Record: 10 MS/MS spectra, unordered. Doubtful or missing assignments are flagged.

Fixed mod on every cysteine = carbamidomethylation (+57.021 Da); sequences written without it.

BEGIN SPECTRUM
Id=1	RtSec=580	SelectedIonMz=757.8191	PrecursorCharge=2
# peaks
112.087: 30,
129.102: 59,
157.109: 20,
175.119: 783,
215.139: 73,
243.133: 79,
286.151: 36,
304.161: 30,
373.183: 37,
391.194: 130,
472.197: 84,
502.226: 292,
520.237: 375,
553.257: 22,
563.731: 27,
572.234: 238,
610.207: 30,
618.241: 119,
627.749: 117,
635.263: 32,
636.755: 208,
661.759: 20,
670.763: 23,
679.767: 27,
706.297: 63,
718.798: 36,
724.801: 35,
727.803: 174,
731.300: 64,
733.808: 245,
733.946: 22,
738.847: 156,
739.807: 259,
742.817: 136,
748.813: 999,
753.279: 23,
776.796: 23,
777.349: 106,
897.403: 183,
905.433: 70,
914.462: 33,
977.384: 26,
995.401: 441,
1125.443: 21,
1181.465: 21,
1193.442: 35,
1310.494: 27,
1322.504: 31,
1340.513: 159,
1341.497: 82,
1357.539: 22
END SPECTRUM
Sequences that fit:
#1 LEEAEKAADESER with a calcium ion in place of two protons (+37.947 Da); the site is not settled [probable, 90%]
Observed mass: 1513.624 Da
Assignments: 112.087 is immonium R-NH3; 157.109 is y1-H2O; 175.119 is y1; 215.139 is a2; 243.133 is b2; 286.151 is y2-H2O; 304.161 is y2; 373.183 is y3-H2O; 391.194 is y3; 502.226 is y4-H2O; 520.237 is y4; 553.257 is y10++; 610.207 is b5; 618.241 is y5-NH3; 627.749 is y11-H2O++; 635.263 is y5; 636.755 is y11++; 661.759 is b12-H2O++; 670.763 is b12++; 706.297 is y6; 748.813 is precursor-H2O++; 905.433 is y8; 977.384 is b9-H2O; 995.401 is b9; 1322.504 is b12-H2O; 1340.513 is b12

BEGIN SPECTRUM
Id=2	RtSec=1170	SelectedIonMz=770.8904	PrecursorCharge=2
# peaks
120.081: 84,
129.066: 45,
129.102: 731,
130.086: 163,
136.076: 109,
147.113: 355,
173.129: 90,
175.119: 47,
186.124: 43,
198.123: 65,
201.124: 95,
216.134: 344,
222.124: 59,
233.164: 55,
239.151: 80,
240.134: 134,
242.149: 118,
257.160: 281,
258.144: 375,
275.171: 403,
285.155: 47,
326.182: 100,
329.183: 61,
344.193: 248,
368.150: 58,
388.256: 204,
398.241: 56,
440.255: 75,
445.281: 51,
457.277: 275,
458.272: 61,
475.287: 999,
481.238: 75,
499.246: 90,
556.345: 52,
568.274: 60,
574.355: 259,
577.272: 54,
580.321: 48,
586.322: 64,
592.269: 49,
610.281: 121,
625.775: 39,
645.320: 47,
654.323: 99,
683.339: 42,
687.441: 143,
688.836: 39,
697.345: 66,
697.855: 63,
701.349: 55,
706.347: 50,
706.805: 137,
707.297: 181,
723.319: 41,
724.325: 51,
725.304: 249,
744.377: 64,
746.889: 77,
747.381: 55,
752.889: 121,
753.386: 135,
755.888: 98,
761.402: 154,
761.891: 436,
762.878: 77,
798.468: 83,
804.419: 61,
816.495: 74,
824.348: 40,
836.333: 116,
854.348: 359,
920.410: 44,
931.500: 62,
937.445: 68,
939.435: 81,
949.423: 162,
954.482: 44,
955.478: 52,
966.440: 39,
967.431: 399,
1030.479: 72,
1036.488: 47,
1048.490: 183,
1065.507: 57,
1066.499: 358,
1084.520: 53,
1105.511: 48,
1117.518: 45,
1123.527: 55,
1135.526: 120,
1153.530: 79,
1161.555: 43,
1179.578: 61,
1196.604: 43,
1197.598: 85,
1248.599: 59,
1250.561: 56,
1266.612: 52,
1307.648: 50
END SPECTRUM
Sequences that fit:
#1 SKQLEDELVSLQK, carrying an aluminium ion in place of three protons (+23.958 Da) at an undetermined site [probable, 90%]
Observed mass: 1539.766 Da
Assignments: 129.102 is y1-H2O; 130.086 is y1-NH3; 147.113 is y1; 173.129 is internal SL-CO; 198.123 is b2-H2O; 201.124 is internal SL; 216.134 is b2; 242.149 is internal QL; 257.160 is y2-H2O; 258.144 is y2-NH3; 275.171 is y2; 326.182 is b3-H2O; 329.183 is internal SLQ; 344.193 is b3; 388.256 is y3; 440.255 is b4-NH3; 457.277 is b4; 475.287 is y4; 556.345 is y5-H2O; 574.355 is y5; 577.272 is b10++; 592.269 is b5-H2O; 610.281 is b5; 654.323 is y11-H2O++; 687.441 is y6; 688.836 is b12-H2O++; 707.297 is b6-H2O; 725.304 is b6; 761.891 is precursor-H2O++; 798.468 is y7-H2O; 836.333 is b7-H2O; 854.348 is b7; 939.435 is a8; 949.423 is b8-H2O; 967.431 is b8; 1048.490 is b9-H2O; 1066.499 is b9; 1084.520 is y9; 1135.526 is b10-H2O; 1153.530 is b10; 1179.578 is y10-H2O; 1197.598 is y10; 1248.599 is b11-H2O; 1266.612 is b11; 1307.648 is y11-H2O

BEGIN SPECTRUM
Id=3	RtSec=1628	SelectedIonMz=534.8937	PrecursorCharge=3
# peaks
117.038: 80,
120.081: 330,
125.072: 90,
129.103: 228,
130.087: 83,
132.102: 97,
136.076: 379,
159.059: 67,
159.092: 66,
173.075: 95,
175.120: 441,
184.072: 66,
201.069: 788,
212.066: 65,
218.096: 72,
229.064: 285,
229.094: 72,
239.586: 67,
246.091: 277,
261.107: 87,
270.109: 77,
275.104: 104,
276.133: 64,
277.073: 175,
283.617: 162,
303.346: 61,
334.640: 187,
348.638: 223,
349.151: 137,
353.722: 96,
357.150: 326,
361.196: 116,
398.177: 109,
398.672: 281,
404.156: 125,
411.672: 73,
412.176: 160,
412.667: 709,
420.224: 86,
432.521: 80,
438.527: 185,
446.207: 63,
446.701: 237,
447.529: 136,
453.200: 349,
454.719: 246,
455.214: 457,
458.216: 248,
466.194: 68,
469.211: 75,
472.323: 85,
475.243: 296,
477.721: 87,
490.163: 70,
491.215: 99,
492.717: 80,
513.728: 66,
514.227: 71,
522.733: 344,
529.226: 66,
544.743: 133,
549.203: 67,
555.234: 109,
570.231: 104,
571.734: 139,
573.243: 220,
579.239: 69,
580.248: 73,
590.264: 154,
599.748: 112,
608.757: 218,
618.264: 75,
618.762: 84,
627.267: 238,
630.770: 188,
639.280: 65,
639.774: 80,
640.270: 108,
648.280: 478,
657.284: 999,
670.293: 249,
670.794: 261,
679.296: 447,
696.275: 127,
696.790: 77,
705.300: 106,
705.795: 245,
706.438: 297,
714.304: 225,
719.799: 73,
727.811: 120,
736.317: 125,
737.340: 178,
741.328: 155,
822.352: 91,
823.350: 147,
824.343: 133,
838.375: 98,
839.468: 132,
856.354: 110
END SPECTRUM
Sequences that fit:
#1 MNPGDVITFDNWR with a calcium ion in place of two protons (+37.947 Da) (unlocalised) [probable, 90%]
Observed mass: 1601.659 Da
Assignments: 120.081 is immonium F; 159.092 is immonium W; 175.120 is y1; 218.096 is a2; 229.064 is b2-NH3; 246.091 is b2; 361.196 is y2; 453.200 is y11+++; 458.216 is y3-NH3; 475.243 is y3; 491.215 is y12+++; 529.226 is precursor-NH3+++; 573.243 is y4-NH3; 590.264 is y4; 630.770 is y10++; 670.293 is y11-H2O++; 670.794 is y11-NH3++; 679.296 is y11++; 727.811 is y12-NH3++; 736.317 is y12++; 737.340 is y5; 838.375 is y6

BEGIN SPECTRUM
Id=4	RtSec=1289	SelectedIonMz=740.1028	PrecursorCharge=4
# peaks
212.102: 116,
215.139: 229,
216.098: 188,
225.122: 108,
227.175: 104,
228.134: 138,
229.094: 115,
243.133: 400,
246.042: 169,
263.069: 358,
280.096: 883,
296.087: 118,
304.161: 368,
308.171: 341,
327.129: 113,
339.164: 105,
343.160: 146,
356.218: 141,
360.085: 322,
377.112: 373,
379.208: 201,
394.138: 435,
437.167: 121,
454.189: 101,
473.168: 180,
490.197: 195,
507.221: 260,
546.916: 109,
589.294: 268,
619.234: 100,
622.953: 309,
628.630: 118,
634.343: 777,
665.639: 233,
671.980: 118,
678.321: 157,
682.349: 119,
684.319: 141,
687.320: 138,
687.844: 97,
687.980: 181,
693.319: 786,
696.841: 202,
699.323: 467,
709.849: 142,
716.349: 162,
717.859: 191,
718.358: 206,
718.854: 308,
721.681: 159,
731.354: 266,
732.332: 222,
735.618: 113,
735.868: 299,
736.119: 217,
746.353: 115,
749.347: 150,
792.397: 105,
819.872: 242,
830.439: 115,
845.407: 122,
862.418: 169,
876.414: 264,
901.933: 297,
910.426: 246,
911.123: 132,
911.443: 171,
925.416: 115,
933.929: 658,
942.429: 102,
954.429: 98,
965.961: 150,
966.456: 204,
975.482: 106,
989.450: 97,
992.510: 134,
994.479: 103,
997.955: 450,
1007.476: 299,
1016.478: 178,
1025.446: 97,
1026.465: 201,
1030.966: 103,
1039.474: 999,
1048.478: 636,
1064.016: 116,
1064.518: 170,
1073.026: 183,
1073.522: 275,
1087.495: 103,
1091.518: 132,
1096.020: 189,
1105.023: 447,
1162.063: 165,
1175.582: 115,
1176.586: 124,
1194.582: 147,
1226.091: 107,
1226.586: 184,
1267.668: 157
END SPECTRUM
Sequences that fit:
#1 VAHAKEENLSMHQM[Dioxidation]LDQTLLELNNM[Oxidation] [uncertain, 45%]
#2 VAHAKEENLSM[Dioxidation]HQMLDQTLLELNNM[Oxidation] [uncertain, 40%]
The doubt is over which residue is modified.
Observed mass: 2956.382 Da
Assignments, taking the likeliest candidate: 215.139 is internal TL; 216.098 is y2-CH4SO; 225.122 is internal LE-H2O; 227.175 is internal LL; 228.134 is internal NL; 229.094 is internal NN; 243.133 is internal LE; 263.069 is y2-NH3; 280.096 is y2; 308.171 is b3; 356.218 is internal LLE; 377.112 is y3-NH3; 379.208 is b4; 394.138 is y3; 490.197 is y4-NH3; 507.221 is y4; 546.916 is b14+++; 619.234 is y5-NH3; 622.953 is b16+++; 665.639 is b17+++; 699.323 is b18+++; 749.347 is y6; 819.872 is b14++; 845.407 is y7-NH3; 876.414 is b15++; 925.416 is b16-NH3++; 933.929 is b16++; 975.482 is b9-NH3; 989.450 is b17-NH3++; 992.510 is b9; 997.955 is b17++; 1030.966 is y17-H2O++; 1039.474 is b18-H2O++; 1048.478 is b18++; 1073.522 is y9-H2O; 1096.020 is b19-H2O++; 1105.023 is b19++; 1226.091 is b21++; 1226.586 is b21++ isotope

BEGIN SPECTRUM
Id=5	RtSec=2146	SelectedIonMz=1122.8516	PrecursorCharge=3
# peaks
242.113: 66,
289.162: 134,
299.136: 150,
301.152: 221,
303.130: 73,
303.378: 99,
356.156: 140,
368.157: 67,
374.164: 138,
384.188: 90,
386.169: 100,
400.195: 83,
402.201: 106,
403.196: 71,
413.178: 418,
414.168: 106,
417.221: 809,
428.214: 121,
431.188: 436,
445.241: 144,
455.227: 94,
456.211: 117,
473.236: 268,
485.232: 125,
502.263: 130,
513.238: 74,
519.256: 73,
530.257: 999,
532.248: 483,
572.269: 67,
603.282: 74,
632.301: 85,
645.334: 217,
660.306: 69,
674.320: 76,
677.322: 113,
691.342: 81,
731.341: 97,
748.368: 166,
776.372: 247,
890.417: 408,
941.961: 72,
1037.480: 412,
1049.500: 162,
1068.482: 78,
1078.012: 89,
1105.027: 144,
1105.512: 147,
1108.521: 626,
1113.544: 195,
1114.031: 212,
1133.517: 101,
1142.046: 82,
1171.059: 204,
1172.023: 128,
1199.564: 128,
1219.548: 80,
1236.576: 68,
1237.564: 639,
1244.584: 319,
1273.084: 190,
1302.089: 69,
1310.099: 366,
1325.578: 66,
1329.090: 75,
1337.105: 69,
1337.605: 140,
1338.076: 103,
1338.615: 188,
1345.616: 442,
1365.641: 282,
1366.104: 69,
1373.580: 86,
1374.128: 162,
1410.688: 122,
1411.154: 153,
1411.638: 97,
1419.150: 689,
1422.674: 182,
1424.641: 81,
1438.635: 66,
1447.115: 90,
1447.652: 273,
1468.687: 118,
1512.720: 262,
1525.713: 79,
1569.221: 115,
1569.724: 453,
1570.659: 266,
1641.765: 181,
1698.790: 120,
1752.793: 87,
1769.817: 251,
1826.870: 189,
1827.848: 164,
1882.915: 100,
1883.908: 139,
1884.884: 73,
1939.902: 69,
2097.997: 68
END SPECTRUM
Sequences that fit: unassigned
Observed mass: 3365.533 Da

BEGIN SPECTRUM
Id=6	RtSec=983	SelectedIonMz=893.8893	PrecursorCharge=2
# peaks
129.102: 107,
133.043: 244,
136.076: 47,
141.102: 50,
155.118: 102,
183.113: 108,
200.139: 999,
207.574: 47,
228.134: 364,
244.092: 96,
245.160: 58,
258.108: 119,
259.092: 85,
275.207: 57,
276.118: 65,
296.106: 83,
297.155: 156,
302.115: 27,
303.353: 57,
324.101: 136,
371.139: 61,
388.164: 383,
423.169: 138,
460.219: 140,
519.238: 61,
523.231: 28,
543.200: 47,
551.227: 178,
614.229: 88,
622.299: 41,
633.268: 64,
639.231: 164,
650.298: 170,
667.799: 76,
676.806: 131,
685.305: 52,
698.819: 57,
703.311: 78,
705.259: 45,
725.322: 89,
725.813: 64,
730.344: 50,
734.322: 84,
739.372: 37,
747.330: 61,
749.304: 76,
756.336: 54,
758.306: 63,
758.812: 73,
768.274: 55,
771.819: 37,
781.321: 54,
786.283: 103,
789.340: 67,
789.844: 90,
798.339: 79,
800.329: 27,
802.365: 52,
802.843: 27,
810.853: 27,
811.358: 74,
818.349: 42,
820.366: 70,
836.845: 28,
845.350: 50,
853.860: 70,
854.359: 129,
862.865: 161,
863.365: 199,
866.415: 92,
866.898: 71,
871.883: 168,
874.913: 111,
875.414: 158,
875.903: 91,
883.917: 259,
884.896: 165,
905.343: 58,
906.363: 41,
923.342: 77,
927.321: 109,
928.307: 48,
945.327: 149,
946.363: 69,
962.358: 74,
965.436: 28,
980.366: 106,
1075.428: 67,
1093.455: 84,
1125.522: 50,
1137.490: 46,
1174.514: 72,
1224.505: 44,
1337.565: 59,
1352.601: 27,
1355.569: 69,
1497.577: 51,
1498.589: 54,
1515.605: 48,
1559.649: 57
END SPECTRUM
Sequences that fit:
#1 NICYVITHGDAKDQE with an aluminium ion in place of three protons (+23.958 Da); the site is not settled [probable, 90%]
Observed mass: 1785.764 Da
Assignments: 133.043 is immonium C(cam); 136.076 is immonium Y; 200.139 is a2; 228.134 is b2; 244.092 is internal GDA; 258.108 is y2-H2O; 259.092 is y2-NH3; 276.118 is y2; 371.139 is b3-NH3; 388.164 is b3; 423.169 is internal CYV; 523.231 is a4; 543.200 is y4; 551.227 is b4; 614.229 is y5; 622.299 is a5; 633.268 is b5-NH3; 650.298 is b5; 747.330 is b13-H2O++; 756.336 is b13++; 768.274 is y7-H2O; 771.819 is y13-NH3++; 786.283 is y7; 811.358 is b14-H2O++; 820.366 is b14++; 884.896 is precursor-H2O++; 905.343 is y8-H2O; 923.342 is y8; 1137.490 is y10; 1559.649 is y13

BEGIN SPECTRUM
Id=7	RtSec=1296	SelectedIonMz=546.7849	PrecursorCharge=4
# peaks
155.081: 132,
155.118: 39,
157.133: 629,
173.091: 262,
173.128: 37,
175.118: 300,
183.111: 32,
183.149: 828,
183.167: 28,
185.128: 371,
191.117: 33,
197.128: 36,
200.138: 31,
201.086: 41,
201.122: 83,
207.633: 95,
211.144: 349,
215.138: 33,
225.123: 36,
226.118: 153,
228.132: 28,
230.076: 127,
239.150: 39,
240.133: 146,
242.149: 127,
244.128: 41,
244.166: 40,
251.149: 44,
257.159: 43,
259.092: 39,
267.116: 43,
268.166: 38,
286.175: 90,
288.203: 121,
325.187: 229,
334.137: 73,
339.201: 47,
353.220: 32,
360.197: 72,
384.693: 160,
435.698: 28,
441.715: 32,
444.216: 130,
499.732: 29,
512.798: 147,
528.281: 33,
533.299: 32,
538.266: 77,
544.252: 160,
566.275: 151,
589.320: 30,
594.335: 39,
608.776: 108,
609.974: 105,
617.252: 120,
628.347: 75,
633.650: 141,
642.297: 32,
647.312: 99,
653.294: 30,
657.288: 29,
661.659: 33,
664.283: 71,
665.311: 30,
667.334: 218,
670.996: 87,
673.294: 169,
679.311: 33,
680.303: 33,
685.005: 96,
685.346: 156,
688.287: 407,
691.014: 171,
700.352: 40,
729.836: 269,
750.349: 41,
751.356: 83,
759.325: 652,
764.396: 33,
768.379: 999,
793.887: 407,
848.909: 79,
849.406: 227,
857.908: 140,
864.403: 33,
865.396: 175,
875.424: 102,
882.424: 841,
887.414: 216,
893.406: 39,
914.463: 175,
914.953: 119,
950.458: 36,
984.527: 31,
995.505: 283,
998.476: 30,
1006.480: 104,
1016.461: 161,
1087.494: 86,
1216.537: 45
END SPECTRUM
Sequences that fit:
#1 LATALQKLEEAEKAAD[Dehydrated]ESER [uncertain, 50%]
#2 LATALQKLEEAEKAADE[Dehydrated]SER [outside chance, 15%]
#3 LATALQKLEEAEKAADESE[Dehydrated]R [outside chance, 15%]
#4 LATALQKLEEAEKAADES[Dehydrated]ER [outside chance, 10%]
The doubt is over which residue is modified.
Observed mass: 2183.110 Da
Assignments, taking the likeliest candidate: 155.081 is internal AT-H2O; 157.133 is a2; 173.091 is internal AT; 175.118 is y1; 185.128 is b2; 200.138 is internal KA; 201.086 is internal EA; 226.118 is internal ATA-H2O; 242.149 is internal LQ; 244.128 is internal ATA; 257.159 is internal QK; 259.092 is internal EE; 268.166 is b3-H2O; 286.175 is b3; 339.201 is b4-H2O; 435.698 is y8-NH3++; 444.216 is y8++; 499.732 is y9-H2O++; 544.252 is y10++; 608.776 is y11++; 609.974 is y16+++; 617.252 is y5; 633.650 is y17+++; 664.283 is y12-H2O++; 667.334 is y18+++; 673.294 is y12++; 688.287 is y6; 691.014 is y19+++; 729.836 is y13++; 759.325 is y7; 793.887 is y14++; 848.909 is y15-H2O++; 849.406 is y15-NH3++; 857.908 is y15++; 887.414 is y8; 914.463 is y16++; 1016.461 is y9; 1087.494 is y10; 1216.537 is y11

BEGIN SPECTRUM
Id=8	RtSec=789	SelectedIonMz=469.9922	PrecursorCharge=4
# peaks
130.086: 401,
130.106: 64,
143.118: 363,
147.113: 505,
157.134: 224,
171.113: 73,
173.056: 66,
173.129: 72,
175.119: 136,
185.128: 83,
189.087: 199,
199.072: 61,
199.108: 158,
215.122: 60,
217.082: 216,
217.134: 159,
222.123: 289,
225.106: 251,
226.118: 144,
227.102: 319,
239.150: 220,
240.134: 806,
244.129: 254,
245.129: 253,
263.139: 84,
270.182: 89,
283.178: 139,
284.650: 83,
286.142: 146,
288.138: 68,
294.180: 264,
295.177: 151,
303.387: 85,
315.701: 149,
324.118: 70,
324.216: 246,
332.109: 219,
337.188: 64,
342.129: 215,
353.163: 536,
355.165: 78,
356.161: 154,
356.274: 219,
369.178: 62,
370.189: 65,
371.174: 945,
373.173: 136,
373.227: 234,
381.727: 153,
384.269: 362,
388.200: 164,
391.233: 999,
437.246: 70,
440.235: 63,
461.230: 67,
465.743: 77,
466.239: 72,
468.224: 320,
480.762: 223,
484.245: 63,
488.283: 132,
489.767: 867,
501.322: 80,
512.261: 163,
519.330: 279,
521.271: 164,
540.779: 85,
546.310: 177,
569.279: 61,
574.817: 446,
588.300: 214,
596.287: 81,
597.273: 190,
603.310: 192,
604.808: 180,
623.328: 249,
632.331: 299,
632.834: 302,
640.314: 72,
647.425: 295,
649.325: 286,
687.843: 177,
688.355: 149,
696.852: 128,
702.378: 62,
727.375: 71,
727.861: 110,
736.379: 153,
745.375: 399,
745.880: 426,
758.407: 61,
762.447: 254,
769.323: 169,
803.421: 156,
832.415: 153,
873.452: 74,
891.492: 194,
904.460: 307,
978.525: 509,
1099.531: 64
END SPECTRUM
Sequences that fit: none found
Observed mass: 1875.940 Da

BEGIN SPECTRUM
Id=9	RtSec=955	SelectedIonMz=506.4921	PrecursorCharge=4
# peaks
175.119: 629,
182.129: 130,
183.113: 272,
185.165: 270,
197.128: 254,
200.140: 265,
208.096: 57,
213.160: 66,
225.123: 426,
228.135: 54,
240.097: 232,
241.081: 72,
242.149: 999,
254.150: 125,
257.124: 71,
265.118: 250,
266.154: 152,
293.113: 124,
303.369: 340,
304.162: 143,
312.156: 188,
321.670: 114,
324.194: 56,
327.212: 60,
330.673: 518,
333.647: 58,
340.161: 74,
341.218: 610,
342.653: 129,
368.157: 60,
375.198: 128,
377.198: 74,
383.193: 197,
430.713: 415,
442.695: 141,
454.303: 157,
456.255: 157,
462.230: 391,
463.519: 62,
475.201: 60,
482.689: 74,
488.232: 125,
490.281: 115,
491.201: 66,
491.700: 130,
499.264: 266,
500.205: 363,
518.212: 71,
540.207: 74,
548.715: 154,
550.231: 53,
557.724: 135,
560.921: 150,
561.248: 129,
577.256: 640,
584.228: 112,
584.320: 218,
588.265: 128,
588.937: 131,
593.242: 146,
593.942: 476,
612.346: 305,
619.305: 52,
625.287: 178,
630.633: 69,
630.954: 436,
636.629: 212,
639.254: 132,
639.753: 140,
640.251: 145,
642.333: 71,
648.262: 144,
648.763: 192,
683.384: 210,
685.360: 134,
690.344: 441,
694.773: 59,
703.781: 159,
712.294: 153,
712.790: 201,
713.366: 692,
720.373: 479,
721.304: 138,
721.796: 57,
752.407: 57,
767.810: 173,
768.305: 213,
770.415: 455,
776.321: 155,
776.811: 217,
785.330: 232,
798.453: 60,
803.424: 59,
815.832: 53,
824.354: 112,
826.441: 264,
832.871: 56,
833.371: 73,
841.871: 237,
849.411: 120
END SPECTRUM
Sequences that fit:
#1 IQVLQQQADDAEERAER + an aluminium ion in place of three protons (+23.958 Da) (site open) [probable, 90%]
Observed mass: 2021.939 Da
Assignments: 175.119 is y1; 225.123 is b2-NH3; 242.149 is b2; 266.154 is y4++; 304.162 is y2; 321.670 is y5-H2O++; 324.194 is b3-NH3; 330.673 is y5++; 341.218 is b3; 375.198 is y3; 430.713 is y7++; 454.303 is b4; 491.201 is y8-H2O++; 491.700 is y8-NH3++; 500.205 is y8++; 548.715 is y9-H2O++; 557.724 is y9++; 584.228 is y10-H2O++; 593.242 is y10++; 642.333 is y5-H2O; 648.262 is y11-H2O++; 648.763 is y11-NH3++; 712.294 is y12-H2O++; 712.790 is y12-NH3++; 721.304 is y12++; 776.321 is y13-H2O++; 776.811 is y13-NH3++; 785.330 is y13++; 832.871 is y14-H2O++; 833.371 is y14-NH3++; 841.871 is y14++

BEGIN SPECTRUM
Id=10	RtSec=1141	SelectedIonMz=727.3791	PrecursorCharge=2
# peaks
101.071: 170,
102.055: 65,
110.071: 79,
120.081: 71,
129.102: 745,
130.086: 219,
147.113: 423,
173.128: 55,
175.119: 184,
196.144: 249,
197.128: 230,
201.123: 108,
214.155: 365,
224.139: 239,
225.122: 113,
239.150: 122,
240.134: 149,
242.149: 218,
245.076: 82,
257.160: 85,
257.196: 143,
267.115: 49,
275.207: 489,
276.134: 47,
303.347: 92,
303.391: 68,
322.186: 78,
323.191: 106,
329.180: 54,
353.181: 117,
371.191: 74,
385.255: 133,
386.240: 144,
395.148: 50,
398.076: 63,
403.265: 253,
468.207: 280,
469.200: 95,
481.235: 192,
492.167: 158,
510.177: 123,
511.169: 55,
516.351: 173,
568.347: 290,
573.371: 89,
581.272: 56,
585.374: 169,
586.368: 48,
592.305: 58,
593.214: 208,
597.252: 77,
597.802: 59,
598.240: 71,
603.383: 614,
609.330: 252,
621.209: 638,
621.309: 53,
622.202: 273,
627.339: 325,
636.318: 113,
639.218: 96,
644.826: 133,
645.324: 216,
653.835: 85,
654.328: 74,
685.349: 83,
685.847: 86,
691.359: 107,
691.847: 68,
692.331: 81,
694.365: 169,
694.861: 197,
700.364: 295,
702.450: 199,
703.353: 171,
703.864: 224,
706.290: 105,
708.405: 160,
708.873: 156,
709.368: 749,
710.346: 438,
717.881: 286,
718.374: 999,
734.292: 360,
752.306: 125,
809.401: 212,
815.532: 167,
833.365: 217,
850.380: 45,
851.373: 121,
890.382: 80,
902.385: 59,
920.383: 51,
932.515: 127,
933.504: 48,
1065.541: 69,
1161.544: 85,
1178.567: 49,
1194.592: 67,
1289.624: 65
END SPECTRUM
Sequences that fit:
#1 QLEDELVSLQKK, carrying an aluminium ion in place of three protons (+23.958 Da) at an undetermined site [probable, 90%]
Observed mass: 1452.744 Da
Assignments: 101.071 is a1; 102.055 is immonium E; 129.102 is y1-H2O; 130.086 is y1-NH3; 147.113 is y1; 173.128 is internal SL-CO; 201.123 is internal SL; 214.155 is a2; 224.139 is b2-H2O; 225.122 is b2-NH3; 242.149 is b2; 257.160 is internal QK; 257.196 is y2-H2O; 275.207 is y2; 329.180 is internal SLQ; 353.181 is b3-H2O; 371.191 is b3; 385.255 is y3-H2O; 386.240 is y3-NH3; 398.076 is internal ED[Cation:Al]E; 403.265 is y3; 492.167 is b4-H2O; 510.177 is b4; 516.351 is y4; 585.374 is y5-H2O; 597.802 is y10-H2O++; 603.383 is y5; 621.209 is b5-H2O; 639.218 is b5; 645.324 is b11-H2O++; 654.328 is b11++; 702.450 is y6; 718.374 is precursor-H2O++; 734.292 is b6-H2O; 752.306 is b6; 815.532 is y7; 833.365 is b7-H2O; 851.373 is b7; 920.383 is b8-H2O; 1065.541 is y9-H2O; 1161.544 is b10-H2O; 1194.592 is y10-H2O; 1289.624 is b11-H2O

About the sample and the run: Taxonomy: Homo sapiens. The study tests whether BBOX1, a carnitine-synthesis hydroxylase that is underexpressed in clear cell renal cell carcinoma, acts as a tumor suppressor. HA-tag immunoprecipitation followed by mass spectrometry was run on xenograft tumors grown from ccRCC cells with or without BBOX1 expression, to find BBOX1 binding partners. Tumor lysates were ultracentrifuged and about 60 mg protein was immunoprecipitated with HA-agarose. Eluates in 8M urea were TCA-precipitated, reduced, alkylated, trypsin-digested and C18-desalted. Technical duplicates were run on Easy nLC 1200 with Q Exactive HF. Recorded for this sample: material: cell-derived xenograft tumor; extract: HA-agarose immunoprecipitate, tryptic digest. Enzyme used for proteolysis: trypsin. Note that the data were acquired on Q Exactive HF with HCD fragmentation.